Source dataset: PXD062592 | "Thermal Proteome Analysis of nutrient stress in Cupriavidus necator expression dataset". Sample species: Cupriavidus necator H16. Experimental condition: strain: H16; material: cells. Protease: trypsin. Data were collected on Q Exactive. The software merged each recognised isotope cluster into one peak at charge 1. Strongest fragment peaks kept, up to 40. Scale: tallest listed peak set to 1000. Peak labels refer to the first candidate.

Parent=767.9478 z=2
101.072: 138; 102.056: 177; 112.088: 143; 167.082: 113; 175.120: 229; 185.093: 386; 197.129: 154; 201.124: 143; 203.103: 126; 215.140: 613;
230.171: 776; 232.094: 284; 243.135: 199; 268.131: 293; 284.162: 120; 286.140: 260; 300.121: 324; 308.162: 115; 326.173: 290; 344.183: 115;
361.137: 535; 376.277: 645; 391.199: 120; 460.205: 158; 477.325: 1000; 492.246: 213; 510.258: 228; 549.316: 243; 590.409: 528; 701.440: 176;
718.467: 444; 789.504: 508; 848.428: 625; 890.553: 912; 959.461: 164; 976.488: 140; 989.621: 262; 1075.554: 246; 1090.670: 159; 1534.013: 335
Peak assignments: 477.325 -> y2, 890.553 -> y6, 230.171 -> cleaved tag, 376.277 -> y1, 215.140 -> a2, 590.409 -> y3, 789.504 -> y5, 718.467 -> y4, 185.093 -> int. TT-H2O, 326.173 -> b3-H2O, 989.621 -> y7, 243.135 -> b2, 102.056 -> a1, 701.440 -> y4-NH3, 1090.670 -> y8, 201.124 -> int. TV, 101.072 -> immonium Q, 203.103 -> int. TT, 344.183 -> b3
Putative IDs: {"EITTTVTAQITK(+229.16)": "99%"}
PTMs: a TMT 6/10/11-plex tag on K12
Formula: C64[13C]4H120N15[15N]O23
Error: -0.4 ppm
Explained intensity: 60%
Bond coverage: 10 of 11
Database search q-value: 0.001
Measured neutral mass: 1533.881 Da
Order not fixed by the main ion series: E1-I2